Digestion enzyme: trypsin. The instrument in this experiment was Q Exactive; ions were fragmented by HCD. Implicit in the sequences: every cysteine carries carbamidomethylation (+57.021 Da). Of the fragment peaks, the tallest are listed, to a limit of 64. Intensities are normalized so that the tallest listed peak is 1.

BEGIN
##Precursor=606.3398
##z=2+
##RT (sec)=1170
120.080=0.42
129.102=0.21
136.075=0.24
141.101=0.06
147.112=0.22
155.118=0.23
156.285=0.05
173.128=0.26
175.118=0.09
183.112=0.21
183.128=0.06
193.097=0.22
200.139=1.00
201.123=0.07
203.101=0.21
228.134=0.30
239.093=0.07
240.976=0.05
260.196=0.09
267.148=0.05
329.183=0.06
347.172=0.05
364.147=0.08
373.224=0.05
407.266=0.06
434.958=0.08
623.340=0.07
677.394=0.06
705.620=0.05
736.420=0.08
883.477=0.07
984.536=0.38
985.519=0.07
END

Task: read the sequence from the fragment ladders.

The precursor at m/z 606.3398 with charge 2+ has a neutral mass of 1210.665 Da.

y-ion series, C-terminus onward, starting at 19.018 (water plus a proton):
y1 147.112: +128.094 = K
y2 260.196: +113.084 = L/I
y3 407.266: +147.070 = F
y5 623.340: +216.074 = a gap that could be D + T, or E + S
y6 736.420: +113.080 = L/I
y7 883.477: +147.057 = F
y8 984.536: +101.059 = T
Whole peptide (MH+) minus the last y ion: 227.14 = a gap that could be A + R, or L/I + N, or Q + V

b series, N-terminal end first, starting from the mass of a proton (1.007):
b2 228.134: +227.127 = a gap that could be A + R, or L/I + N, or Q + V
b3 329.183: +101.049 = T

These singly charged ions give only part of the sequence: [227.127]TFL[216.074]FLK. L = Leu or Ile.

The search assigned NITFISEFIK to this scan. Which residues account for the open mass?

227.127 = NI (calculated 227.127)
216.074 = SE (calculated 216.075)
The whole peptide comes to 1210.660 Da, against 1210.665 measured.

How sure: 99%
Matched peaks: imm F at 120.080 | y(1)-H2O at 129.102 | y(1) at 147.112 | internal IS-CO at 173.128 | internal IS-H2O at 183.112 | a(2) at 200.139 | internal IS at 201.123 | b(2) at 228.134 | y(2) at 260.196 | b(3) at 329.183 | internal SEF at 364.147 | y(3) at 407.266 | y(5) at 623.340 | y(6) at 736.420 | y(7) at 883.477 | y(8) at 984.536